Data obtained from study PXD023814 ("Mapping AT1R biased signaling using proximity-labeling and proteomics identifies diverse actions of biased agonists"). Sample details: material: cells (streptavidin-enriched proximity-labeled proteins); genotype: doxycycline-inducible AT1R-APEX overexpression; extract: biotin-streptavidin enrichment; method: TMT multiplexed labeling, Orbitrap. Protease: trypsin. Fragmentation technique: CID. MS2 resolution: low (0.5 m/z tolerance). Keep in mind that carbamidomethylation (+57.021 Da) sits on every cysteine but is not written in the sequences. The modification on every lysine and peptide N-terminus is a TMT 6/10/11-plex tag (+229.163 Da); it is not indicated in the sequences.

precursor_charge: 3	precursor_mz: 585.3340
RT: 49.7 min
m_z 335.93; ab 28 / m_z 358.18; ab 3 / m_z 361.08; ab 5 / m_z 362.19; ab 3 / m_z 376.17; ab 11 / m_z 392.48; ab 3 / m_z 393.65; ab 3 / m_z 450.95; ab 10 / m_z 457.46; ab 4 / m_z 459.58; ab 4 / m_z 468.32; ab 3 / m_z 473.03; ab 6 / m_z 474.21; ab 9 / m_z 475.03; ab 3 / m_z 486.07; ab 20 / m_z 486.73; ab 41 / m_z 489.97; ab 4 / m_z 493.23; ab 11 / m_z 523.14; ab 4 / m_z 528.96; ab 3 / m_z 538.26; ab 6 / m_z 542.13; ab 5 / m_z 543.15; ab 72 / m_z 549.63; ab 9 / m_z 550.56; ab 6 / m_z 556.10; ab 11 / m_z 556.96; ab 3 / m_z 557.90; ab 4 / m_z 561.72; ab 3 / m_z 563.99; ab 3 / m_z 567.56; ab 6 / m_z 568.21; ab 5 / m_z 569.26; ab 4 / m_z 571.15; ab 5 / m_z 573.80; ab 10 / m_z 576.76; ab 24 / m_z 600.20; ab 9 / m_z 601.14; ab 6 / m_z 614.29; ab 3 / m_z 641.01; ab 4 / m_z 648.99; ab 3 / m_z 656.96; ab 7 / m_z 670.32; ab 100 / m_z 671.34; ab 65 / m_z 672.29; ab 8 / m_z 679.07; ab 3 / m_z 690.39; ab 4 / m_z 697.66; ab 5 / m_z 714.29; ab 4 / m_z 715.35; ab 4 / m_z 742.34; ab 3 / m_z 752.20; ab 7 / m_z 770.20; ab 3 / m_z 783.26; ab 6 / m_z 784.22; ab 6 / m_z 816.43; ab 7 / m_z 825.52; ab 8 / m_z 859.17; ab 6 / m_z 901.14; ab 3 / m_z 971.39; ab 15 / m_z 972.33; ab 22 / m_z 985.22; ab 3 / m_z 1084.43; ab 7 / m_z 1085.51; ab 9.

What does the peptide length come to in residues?
Number of residues: 14.

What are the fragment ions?
y3 361.08, y4 474.21, y6 670.32, y6²⁺ 335.93, b4 714.29, b6²⁺ 450.95, b7 971.39, b7²⁺ 486.73, b8 1084.43, b8²⁺ 543.15, y4 isotope 475.03

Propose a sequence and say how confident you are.
EELIADALPVLADR
P(correct): 0.99
Could also be: none